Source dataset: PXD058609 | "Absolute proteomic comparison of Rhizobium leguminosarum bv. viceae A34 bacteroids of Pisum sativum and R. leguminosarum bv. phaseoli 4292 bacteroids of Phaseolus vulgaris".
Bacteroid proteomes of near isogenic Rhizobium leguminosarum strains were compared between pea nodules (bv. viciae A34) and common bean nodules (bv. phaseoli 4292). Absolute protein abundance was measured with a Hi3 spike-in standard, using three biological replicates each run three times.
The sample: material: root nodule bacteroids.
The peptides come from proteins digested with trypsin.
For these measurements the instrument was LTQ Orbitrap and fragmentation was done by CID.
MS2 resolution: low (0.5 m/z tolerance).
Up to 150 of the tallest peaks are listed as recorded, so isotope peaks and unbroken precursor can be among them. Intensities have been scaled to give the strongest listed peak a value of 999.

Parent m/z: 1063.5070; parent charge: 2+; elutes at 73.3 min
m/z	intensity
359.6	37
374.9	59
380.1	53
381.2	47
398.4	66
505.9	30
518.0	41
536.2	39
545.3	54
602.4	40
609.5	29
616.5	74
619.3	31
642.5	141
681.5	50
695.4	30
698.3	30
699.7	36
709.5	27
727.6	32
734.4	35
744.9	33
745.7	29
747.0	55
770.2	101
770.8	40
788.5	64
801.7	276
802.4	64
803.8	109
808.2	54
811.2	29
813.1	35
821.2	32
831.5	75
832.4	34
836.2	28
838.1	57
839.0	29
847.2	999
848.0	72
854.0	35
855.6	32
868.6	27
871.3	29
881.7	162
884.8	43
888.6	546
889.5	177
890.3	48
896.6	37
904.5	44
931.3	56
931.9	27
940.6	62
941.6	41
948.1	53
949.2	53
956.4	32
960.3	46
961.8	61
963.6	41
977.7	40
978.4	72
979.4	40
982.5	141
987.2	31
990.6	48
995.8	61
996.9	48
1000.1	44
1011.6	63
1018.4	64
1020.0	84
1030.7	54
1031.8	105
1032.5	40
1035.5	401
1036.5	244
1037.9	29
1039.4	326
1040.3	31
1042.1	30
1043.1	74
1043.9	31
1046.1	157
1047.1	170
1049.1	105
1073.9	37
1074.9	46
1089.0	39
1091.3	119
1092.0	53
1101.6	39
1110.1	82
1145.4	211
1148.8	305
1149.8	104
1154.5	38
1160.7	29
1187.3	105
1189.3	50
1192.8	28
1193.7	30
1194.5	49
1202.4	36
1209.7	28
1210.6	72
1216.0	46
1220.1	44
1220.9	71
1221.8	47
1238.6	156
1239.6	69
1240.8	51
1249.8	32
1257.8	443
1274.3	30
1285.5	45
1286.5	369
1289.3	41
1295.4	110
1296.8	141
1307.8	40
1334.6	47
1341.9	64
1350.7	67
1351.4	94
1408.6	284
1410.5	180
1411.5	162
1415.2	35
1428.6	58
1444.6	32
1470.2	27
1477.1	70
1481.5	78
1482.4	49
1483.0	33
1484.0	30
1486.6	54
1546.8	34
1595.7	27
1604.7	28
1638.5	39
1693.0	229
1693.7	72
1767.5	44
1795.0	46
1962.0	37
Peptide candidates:
- GSSSDPNADFLFSGQQEVLK (confidence 0.99)
Theoretical neutral mass: 2124.9964 Da; Matched intensity: 36%; Bonds covered: 9 of 19; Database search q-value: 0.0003; Protein match: D-xylose-binding periplasmic protein (xylF, A0A8G2IXZ0); Location: 153-172; Protein's organism: Rhizobium leguminosarum; Neutral mass: 2124.999 Da; Residues whose order the peaks leave open: G1-D5, N7-A8, G14-Q15, Q16-K20
Peaks accounted for: 616.5 is y_5, 698.3 is b_8-H2O, 801.7 is y_7, 831.5 is b_9, 832.4 is b_9 isotope, 847.2 is y_15++, 888.6 is y_8, 889.5 is y_8 isotope, 978.4 is b_10, 979.4 is b_10 isotope, 982.5 is y_18-H2O++, 1035.5 is y_9, 1036.5 is y_9 isotope, 1091.3 is b_11, 1148.8 is y_10, 1149.8 is y_10 isotope, 1238.6 is b_12, 1239.6 is b_12 isotope, 1410.5 is y_12, 1411.5 is y_12 isotope, 1595.7 is y_14, 1693.0 is y_15, 1962.0 is b_19-H2O